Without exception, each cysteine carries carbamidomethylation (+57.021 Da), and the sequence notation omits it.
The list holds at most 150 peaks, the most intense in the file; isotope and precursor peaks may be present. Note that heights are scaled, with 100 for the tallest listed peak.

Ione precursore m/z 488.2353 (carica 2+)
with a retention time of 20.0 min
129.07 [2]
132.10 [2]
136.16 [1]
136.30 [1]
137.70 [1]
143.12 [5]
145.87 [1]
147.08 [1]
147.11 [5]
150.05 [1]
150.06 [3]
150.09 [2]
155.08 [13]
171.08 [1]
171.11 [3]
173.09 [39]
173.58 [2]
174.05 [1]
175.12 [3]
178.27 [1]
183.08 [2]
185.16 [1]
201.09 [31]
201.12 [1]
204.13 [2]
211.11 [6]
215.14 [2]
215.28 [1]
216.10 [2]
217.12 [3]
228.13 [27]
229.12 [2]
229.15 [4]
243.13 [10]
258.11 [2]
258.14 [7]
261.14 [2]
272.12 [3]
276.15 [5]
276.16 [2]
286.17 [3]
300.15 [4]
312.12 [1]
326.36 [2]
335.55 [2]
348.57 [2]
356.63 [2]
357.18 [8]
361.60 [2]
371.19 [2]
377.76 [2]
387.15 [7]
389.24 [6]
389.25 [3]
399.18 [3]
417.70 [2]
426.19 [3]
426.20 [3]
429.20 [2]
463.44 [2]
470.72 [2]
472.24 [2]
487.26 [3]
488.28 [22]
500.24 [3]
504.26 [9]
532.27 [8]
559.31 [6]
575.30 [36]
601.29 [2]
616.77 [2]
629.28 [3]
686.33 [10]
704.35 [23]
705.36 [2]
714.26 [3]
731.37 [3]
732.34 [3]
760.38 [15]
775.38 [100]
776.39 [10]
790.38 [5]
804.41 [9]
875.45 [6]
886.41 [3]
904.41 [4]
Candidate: AEAEADLEK
Reliability: 0.99
Formula: C40H66N10O18; Precursor mass error: +0.4 ppm; Share of listed intensity explained: 55%; Backbone bonds with an ion: 7 of 8; Taxon: Schaalia odontolytica; Precursor neutral mass: 974.456 Da; Peptide ends: one end was not made by the enzyme; Residues the ladder does not order: A1-E2
Fragment ions:
147.11,y1
173.09,a2
183.08,b2-H2O
201.09,b2
215.14,internal LE-CO
229.12,internal DL
243.13,internal LE
258.14,y2-H2O
272.12,b3
276.15,y2
300.15,internal ADL
387.15,internal AEAD
389.24,y3
429.20,internal EADL
504.26,y4
575.30,y5
686.33,y6-H2O
704.35,y6
775.38,y7
886.41,y8-H2O

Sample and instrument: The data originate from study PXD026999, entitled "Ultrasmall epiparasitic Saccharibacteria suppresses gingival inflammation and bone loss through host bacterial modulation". The analysed material came from Schaalia odontolytica. Experimental condition: material: cell wall; medium: brain heart infusion (BHI) broth; time: 24 h growth; extract: mutanolysin-released cell wall proteins. Cleaved with trypsin. Instrument of acquisition: Orbitrap Fusion.